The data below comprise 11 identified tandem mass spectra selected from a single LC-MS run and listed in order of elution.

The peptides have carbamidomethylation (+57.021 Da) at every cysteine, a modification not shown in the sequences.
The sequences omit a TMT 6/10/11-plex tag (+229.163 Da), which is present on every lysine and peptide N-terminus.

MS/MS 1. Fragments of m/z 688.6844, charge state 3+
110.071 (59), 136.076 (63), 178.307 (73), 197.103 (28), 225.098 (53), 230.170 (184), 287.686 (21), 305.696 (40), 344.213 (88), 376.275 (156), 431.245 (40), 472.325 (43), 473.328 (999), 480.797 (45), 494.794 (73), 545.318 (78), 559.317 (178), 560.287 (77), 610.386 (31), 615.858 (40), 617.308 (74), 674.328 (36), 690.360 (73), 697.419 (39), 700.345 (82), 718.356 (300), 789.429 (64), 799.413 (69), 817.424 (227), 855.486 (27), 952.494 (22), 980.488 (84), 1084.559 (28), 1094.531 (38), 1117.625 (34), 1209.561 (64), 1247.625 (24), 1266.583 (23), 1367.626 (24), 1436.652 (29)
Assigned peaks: 376.275 [y1 +K], 473.328 [y2 +P], 610.386 [y3 +H], 305.696 [y3^2+], 697.419 [y4 +S], 855.486 [y6 +GT], 1084.559 [y8 +ND], 1247.625 [y9 +Y], 344.213 [b1 +N], 431.245 [b2 +S], 560.287 [b3 +E], 617.308 [b4 +G], 718.356 [b5 +T], 817.424 [b6 +V], 980.488 [b7 +Y], 1094.531 [b8 +N], 1209.561 [b9 +D], 1266.583 [b10 +G], 1367.626 [b11 +T], 700.345 [b5-H2O], 799.413 [b6-H2O], 1436.652 [b12-H2O], 690.360 [a5], 789.429 [a6], 952.494 [a7], 197.103 [internal SH-CO], 225.098 [internal SH], 110.071 [Imm-H], 136.076 [Imm-Y], 230.170 [intact tag]
Proposed peptide: NSEGTVYNDGTSHPK - high
Bond coverage: 14 of 14
Species: Mus musculus
Residues the ladder does not order: none

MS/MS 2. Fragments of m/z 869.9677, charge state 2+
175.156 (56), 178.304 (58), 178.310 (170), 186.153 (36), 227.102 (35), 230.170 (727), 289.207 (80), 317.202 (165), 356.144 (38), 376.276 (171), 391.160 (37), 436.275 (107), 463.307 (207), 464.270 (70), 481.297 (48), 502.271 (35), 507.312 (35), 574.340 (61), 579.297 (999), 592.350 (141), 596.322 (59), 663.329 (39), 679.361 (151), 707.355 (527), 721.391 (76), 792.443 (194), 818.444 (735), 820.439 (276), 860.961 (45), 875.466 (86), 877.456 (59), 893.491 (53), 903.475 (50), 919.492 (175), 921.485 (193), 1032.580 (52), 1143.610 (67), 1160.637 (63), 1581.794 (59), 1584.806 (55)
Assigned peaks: 376.276 [y1 +K], 463.307 [y2 +S], 592.350 [y3 +E], 721.391 [y4 +E], 818.444 [y5 +P], 919.492 [y6 +T], 1032.580 [y7 +L], 1160.637 [y8 +Q], 317.202 [b1 +S], 464.270 [b2 +F], 579.297 [b3 +D], 707.355 [b4 +Q], 820.439 [b5 +L], 921.485 [b6 +T], 574.340 [y3-H2O], 1143.610 [y8-NH3], 903.475 [b6-H2O], 289.207 [a1], 436.275 [a2], 679.361 [a4], 792.443 [a5], 893.491 [a6], 860.961 [prec-H2O^2+], 227.102 [internal PE], 356.144 [internal PEE], 391.160 [internal FDQ], 230.170 [intact tag]
Proposed peptide: SFDQLTPEESK - high
Bond coverage: 10 of 10
Species: Mus musculus
Residues the ladder does not order: none

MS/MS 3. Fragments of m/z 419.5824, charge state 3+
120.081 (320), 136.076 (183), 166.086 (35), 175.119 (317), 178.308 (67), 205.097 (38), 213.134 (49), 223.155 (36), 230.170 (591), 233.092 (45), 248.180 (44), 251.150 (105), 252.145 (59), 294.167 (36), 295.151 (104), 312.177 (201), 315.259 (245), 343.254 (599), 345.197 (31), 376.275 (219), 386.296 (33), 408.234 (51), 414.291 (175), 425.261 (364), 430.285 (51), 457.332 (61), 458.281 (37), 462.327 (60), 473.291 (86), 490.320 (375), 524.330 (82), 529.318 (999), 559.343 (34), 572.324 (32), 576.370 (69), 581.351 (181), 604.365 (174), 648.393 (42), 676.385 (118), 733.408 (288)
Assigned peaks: 175.119 [y1 +R], 312.177 [y2 +H], 425.261 [y3 +L], 213.134 [y3^2+], 524.330 [y4 +V], 581.351 [y5 +G], 343.254 [b1 +L], 414.291 [b2 +A], 529.318 [b3 +D], 676.385 [b4 +F], 733.408 [b5 +G], 294.167 [y2-H2O], 295.151 [y2-NH3], 408.234 [y3-NH3], 315.259 [a1], 386.296 [a2], 648.393 [a4], 205.097 [internal FG], 223.155 [internal LH-CO], 251.150 [internal LH], 120.081 [Imm-F], 230.170 [intact tag]
Proposed peptide: LADFGVLHR - high
Bond coverage: 8 of 8
Species: Mus musculus
Residues the ladder does not order: none

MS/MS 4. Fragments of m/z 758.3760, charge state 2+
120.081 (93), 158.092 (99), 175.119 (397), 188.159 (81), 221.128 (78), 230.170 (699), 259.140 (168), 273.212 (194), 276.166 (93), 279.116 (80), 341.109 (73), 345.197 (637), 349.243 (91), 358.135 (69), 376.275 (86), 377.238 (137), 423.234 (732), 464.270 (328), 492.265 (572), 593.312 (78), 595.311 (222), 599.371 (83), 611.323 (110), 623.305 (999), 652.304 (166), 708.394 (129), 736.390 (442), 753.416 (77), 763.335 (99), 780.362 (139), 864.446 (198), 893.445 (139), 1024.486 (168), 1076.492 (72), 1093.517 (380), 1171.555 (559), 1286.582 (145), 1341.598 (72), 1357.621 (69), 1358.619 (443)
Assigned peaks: 175.119 [y1 +R], 276.166 [y2 +T], 423.234 [y3 +F], 652.304 [y6 +GGD], 780.362 [y7 +Q], 893.445 [y8 +I], 1024.486 [y9 +M], 1171.555 [y10 +F], 345.197 [b1 +D], 492.265 [b2 +F], 623.305 [b3 +M], 736.390 [b4 +I], 864.446 [b5 +Q], 1093.517 [b8 +GGD], 158.092 [y1-NH3], 259.140 [y2-NH3], 763.335 [y7-NH3], 1076.492 [b8-NH3], 464.270 [a2], 595.311 [a3], 708.394 [a4], 279.116 [internal FM], 358.135 [internal QGGD], 120.081 [Imm-F], 230.170 [intact tag]
Proposed peptide: DFMIQGGDFTR - high
Bond coverage: 8 of 10
Species: Mus musculus
Residues the ladder does not order: G6-D8

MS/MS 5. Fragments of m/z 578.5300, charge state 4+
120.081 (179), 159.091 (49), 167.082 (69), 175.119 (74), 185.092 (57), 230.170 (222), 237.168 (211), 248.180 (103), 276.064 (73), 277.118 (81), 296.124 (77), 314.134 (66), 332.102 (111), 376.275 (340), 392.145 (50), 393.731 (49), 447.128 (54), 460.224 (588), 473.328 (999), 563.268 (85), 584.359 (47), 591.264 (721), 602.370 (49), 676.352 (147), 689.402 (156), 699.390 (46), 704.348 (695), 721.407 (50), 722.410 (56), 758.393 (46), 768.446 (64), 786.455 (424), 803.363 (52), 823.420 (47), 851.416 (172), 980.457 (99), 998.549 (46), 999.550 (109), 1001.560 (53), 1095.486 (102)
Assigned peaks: 376.275 [y1 +K], 473.328 [y2 +P], 237.168 [y2^2+], 602.370 [y3 +E], 689.402 [y4 +S], 786.455 [y5 +P], 393.731 [y5^2+], 460.224 [b2 +DD], 591.264 [b3 +M], 704.348 [b4 +I], 851.416 [b5 +F], 980.457 [b6 +E], 1095.486 [b7 +D], 584.359 [y3-H2O], 768.446 [y5-H2O], 563.268 [a3], 676.352 [a4], 823.420 [a5], 167.082 [internal PS-H2O], 185.092 [internal PS], 276.064 [internal DC], 277.118 [internal FE], 296.124 [internal PSE-H2O], 314.134 [internal PSE], 332.102 [internal CGN], 392.145 [internal FED], 447.128 [internal DCGN], 120.081 [Imm-F], 230.170 [intact tag]
Proposed peptide: DDMIFEDCGNVPSEPK - high
Bond coverage: 11 of 15
Species: Mus musculus
Residues the ladder does not order: D1-D2, C8-V11

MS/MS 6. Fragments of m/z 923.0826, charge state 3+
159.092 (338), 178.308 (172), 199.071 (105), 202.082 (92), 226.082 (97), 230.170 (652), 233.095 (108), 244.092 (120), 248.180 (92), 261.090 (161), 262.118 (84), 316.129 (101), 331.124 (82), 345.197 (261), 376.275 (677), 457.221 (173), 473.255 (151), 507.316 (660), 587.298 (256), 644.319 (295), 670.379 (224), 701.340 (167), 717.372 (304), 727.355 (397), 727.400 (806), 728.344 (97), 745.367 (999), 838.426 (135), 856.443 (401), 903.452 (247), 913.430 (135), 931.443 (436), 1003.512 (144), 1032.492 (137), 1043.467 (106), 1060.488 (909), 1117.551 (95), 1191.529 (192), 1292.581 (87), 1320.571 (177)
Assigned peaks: 376.275 [y1 +K], 507.316 [y2 +M], 670.379 [y3 +Y], 727.400 [y4 +G], 856.443 [y5 +E], 1003.512 [y6 +F], 1117.551 [y7 +N], 345.197 [b1 +D], 473.255 [b2 +Q], 587.298 [b3 +N], 644.319 [b4 +G], 745.367 [b5 +T], 931.443 [b6 +W], 1060.488 [b7 +E], 1191.529 [b8 +M], 1320.571 [b9 +E], 838.426 [y5-H2O], 727.355 [b5-H2O], 728.344 [b5-NH3], 913.430 [b6-H2O], 1043.467 [b7-NH3], 717.372 [a5], 903.452 [a6], 1032.492 [a7], 1292.581 [a9], 202.082 [internal SN], 226.082 [internal NE-H2O], 233.095 [internal EM-CO], 244.092 [internal NE], 261.090 [internal EM], 262.118 [internal NF], 316.129 [internal WE], 331.124 [internal ESN], 159.092 [Imm-W], 230.170 [intact tag]
Proposed peptide: DQNGTWEMESNENFEGYMK - high
Bond coverage: 16 of 18
Species: Mus musculus
Residues the ladder does not order: S10-E12

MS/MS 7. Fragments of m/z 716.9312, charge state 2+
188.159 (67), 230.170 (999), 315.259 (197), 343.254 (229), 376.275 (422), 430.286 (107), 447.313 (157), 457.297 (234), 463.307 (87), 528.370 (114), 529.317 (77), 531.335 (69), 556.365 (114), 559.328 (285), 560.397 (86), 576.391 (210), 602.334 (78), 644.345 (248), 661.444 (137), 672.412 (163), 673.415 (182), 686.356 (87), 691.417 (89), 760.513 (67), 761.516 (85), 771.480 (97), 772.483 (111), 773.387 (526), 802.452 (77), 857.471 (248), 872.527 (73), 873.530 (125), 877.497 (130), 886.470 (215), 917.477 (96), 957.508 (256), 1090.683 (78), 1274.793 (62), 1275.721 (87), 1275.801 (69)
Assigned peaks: 376.275 [y1 +K], 463.307 [y2 +S], 576.391 [y3 +L], 691.417 [y4 +D], 877.497 [y5 +W], 343.254 [b1 +L], 457.297 [b2 +N], 556.365 [b3 +V], 857.471 [b5 +WD], 315.259 [a1], 528.370 [a3], 230.170 [intact tag]
Proposed peptide: LNVWDLSK - high
Bond coverage: 7 of 7
Residues the ladder does not order: none
Likely co-fragmented peptide: LSEIVTLAK, 2+, precursor 716.46. Ions: 430.286 [b2], 447.313 [y2], 559.328 [b3], 560.397 [y3], 661.444 [y4], 672.412 [b4], 760.513 [y5], 771.480 [b5], 872.527 [b6]

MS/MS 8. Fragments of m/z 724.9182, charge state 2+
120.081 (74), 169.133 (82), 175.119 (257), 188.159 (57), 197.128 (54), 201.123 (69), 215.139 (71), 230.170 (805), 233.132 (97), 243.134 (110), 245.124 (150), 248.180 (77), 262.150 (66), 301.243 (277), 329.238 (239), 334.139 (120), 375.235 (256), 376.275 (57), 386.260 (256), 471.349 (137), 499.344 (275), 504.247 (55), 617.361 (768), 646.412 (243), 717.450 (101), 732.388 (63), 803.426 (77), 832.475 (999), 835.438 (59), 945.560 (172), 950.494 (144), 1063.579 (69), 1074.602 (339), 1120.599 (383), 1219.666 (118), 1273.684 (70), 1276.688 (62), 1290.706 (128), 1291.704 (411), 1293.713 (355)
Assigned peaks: 175.119 [y1 +R], 262.150 [y2 +S], 375.235 [y3 +I], 617.361 [y5 +IE], 732.388 [y6 +D], 803.426 [y7 +A], 950.494 [y8 +F], 1063.579 [y9 +L], 1120.599 [y10 +G], 329.238 [b1 +V], 386.260 [b2 +G], 499.344 [b3 +L], 646.412 [b4 +F], 717.450 [b5 +A], 832.475 [b6 +D], 945.560 [b7 +I], 1074.602 [b8 +E], 245.124 [y2-NH3], 301.243 [a1], 471.349 [a3], 201.123 [internal IS], 215.139 [internal IE-CO], 243.134 [internal IE], 334.139 [internal FAD], 120.081 [Imm-F], 230.170 [intact tag]
Proposed peptide: VGLFADIEISR - high
Bond coverage: 10 of 10
Species: Mus musculus
Residues the ladder does not order: none

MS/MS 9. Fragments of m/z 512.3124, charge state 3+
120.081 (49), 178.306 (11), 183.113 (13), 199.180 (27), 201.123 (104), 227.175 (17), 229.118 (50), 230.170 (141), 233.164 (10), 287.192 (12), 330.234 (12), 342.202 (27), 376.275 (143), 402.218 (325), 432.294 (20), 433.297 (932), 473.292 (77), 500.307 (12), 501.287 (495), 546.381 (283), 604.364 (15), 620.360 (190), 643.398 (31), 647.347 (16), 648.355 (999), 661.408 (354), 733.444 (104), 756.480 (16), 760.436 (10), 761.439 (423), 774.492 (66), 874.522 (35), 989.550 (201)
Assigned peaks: 376.275 [y1 +K], 433.297 [y2 +G], 546.381 [y3 +L], 661.408 [y4 +D], 774.492 [y5 +L], 287.192 [b1 +G], 402.218 [b2 +D], 501.287 [b3 +V], 648.355 [b4 +F], 761.439 [b5 +L], 874.522 [b6 +L], 989.550 [b7 +D], 643.398 [y4-H2O], 756.480 [y5-H2O], 473.292 [a3], 620.360 [a4], 733.444 [a5], 199.180 [internal LL-CO], 201.123 [internal LD-CO], 227.175 [internal LL], 229.118 [internal LD], 342.202 [internal LLD], 120.081 [Imm-F], 230.170 [intact tag]
Proposed peptide: GDVFLLDLGK - high
Bond coverage: 9 of 9
Species: Mus musculus
Residues the ladder does not order: none

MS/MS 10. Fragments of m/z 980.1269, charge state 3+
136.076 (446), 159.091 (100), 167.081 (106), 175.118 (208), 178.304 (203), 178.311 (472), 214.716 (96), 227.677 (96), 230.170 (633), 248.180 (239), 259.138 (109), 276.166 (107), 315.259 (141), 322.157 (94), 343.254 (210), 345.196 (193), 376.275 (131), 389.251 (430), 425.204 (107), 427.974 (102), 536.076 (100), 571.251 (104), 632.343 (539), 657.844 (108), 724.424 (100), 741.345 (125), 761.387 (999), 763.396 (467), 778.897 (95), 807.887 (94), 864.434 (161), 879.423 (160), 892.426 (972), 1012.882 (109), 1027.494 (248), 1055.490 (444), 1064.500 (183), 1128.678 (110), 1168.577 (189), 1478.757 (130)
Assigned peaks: 175.118 [y1 +R], 276.166 [y2 +T], 389.251 [y3 +I], 763.396 [y7], 1064.500 [y9 +WD], 343.254 [b1 +L], 632.343 [b4 +SSD], 761.387 [b5 +E], 892.426 [b6 +M], 1055.490 [b7 +Y], 1168.577 [b8 +L], 259.138 [y2-NH3], 315.259 [a1], 864.434 [a6], 1027.494 [a7], 136.076 [Imm-Y], 159.091 [Imm-W], 230.170 [intact tag]
Proposed peptide: LSSDEMYLVDSGGQYWDGTTDITR - fairly high
Bond coverage: 11 of 23
Species: Mus musculus
Residues the ladder does not order: S2-D4, V9-Y15, W16-D17, G18-D21

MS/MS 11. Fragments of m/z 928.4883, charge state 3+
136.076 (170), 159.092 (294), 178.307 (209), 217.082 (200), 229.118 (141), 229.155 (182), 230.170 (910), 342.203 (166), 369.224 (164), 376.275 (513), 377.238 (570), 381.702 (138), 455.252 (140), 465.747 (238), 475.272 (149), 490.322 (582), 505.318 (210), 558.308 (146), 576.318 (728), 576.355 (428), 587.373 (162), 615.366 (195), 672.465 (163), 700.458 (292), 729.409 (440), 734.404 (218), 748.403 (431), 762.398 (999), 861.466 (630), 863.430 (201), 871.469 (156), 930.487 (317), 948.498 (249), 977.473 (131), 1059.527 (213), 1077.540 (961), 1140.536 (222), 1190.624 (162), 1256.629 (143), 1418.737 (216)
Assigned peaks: 376.275 [y1 +K], 505.318 [y2 +E], 576.355 [y3 +A], 748.403 [y5 +GD], 475.272 [b3 +SGT], 576.318 [b4 +T], 762.398 [b5 +W], 861.466 [b6 +V], 948.498 [b7 +S], 1077.540 [b8 +E], 1190.624 [b9 +I], 1418.737 [b11 +LD], 558.308 [b4-H2O], 930.487 [b7-H2O], 1059.527 [b8-H2O], 734.404 [a5], 217.082 [internal SE], 229.118 [internal LD], 342.203 [internal ILD], 136.076 [Imm-Y], 159.092 [Imm-W], 230.170 [intact tag]
Proposed peptide: SGTTWVSEILDLIYNNGDAEK - high
Bond coverage: 12 of 20
Species: Mus musculus
Residues the ladder does not order: S1-T3, L10-D11, L12-N16, G17-D18

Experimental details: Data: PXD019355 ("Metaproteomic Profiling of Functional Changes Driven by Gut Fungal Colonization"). The analysed material came from Mus musculus. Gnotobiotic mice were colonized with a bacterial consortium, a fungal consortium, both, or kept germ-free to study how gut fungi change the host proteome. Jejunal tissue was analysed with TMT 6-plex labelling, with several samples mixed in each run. Jejunal tissue lysed by bead-beating, trypsin digested, TMT 6-plex labelled, C18 nanoLC 120 min gradient, Orbitrap Fusion Lumos with MS2 and MS3 (SPS) acquisition. Recorded for this sample: material: jejunal tissue. Enzymatic digestion was performed using trypsin. For these measurements the instrument was Orbitrap Fusion Lumos and fragmentation was done by HCD.